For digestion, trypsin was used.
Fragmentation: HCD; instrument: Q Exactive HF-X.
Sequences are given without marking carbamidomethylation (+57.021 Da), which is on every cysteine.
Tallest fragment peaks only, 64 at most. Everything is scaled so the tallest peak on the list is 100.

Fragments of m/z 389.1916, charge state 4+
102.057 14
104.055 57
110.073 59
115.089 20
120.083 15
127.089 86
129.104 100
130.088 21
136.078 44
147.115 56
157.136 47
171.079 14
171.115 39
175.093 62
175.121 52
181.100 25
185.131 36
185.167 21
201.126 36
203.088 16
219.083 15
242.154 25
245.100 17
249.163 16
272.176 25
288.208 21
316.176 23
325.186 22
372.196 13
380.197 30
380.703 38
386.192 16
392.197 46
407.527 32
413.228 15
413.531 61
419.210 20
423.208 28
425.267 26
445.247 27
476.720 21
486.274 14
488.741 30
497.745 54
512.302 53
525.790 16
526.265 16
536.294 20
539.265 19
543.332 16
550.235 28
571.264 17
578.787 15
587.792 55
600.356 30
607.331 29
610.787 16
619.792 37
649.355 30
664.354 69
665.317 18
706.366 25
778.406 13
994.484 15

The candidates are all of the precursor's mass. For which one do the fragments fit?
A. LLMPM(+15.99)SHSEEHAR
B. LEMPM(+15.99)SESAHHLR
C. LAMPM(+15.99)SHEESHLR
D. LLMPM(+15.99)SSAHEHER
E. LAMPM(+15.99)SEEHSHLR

The answer is E, LAMPM(+15.99)SEEHSHLR. Matched b and y ions by option: 3 for A, 3 for B, 11 for C, 3 for D and 13 for E.

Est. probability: 99%
Peak identities:
* 102.06 = Imm-E
* 104.06 = Imm-M
* 110.07 = Imm-H
* 157.14 = a2
* 175.12 = y1
* 185.13 = b2
* 288.21 = y2
* 316.18 = y5-H2O²⁺
* 325.19 = y5²⁺
* 380.70 = y6-H2O²⁺
* 413.23 = b4
* 413.53 = y10³⁺
* 425.27 = y3
* 488.74 = y8-H2O²⁺
* 497.75 = y8²⁺
* 512.30 = y4
* 539.27 = y9-CH4SO²⁺
* 571.26 = y9²⁺
* 587.79 = y10-CH4SO²⁺
* 610.79 = y10-H2O²⁺
* 619.79 = y10²⁺
* 778.41 = y6
* 994.48 = y8